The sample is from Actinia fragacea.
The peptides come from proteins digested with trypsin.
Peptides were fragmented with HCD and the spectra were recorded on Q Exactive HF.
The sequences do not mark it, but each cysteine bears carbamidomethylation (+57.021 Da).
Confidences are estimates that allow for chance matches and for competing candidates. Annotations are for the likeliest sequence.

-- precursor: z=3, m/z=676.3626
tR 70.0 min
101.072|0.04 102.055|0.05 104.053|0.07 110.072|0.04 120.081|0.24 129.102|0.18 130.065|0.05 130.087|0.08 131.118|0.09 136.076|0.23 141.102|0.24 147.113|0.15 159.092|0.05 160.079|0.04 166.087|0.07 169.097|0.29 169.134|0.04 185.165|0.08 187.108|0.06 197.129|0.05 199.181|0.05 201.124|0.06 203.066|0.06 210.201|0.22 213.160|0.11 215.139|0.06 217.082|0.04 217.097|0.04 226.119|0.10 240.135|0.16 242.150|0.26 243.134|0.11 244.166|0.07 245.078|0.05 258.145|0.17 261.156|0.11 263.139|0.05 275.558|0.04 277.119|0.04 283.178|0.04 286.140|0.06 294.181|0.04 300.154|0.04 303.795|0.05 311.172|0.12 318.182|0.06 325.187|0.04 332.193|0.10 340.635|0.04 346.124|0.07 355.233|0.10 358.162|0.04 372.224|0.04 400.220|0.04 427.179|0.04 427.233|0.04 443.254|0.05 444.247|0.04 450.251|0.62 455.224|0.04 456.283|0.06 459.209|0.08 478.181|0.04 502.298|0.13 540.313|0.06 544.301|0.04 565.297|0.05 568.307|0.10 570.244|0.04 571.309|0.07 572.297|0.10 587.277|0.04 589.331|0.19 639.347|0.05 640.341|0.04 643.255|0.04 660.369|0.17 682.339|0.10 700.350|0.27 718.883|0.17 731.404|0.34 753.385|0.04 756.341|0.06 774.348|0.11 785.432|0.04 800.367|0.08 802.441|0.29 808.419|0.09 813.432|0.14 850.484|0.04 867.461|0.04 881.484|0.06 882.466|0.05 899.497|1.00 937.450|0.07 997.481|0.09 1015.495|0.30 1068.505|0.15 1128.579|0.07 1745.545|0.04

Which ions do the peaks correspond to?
{"y1+ +K": 147.113, "y2+ +N": 261.156, "y3+ +A": 332.193, "y5+ +GI": 502.298, "y6+ +S": 589.331, "y7+ +A": 660.369, "y8+ +A": 731.404, "y9+ +A": 802.441, "y10+ +P": 899.497, "y10++": 450.251, "b2+ +LQ": 242.150, "b3+ +L": 355.233, "b4+ +T": 456.283, "b5+ +D": 571.309, "b6+ +E": 700.350, "b7+ +L": 813.432, "b9+ +SD": 1015.495, "b10+ +I": 1128.579, "y1-H2O+": 129.102, "y1-NH3+": 130.087, "y6-NH3+": 572.297, "y10-H2O+": 881.484, "b6-H2O+": 682.339, "b8-H2O+": 882.466, "b9-H2O+": 997.481, "int. PA-CO": 141.102, "int. PA": 169.097, "int. LT-H2O": 197.129, "int. LS": 201.124, "int. SD": 203.066, "int. LT": 215.139, "int. TD": 217.082, "int. PAA": 240.135, "int. EL": 243.134, "int. DE": 245.078, "int. SGI": 258.145, "int. PAAA": 311.172, "int. TDE": 346.124, "int. DEL": 358.162, "int. PAAASG": 455.224, "int. LTDE": 459.209, "Imm-Q": 101.072, "Imm-E": 102.055}

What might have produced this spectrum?
1. LQLTDELSDIPAAASGIANK	0.99

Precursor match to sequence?
The mass error is +3.8 ppm, as the calculated m/z is 676.3600.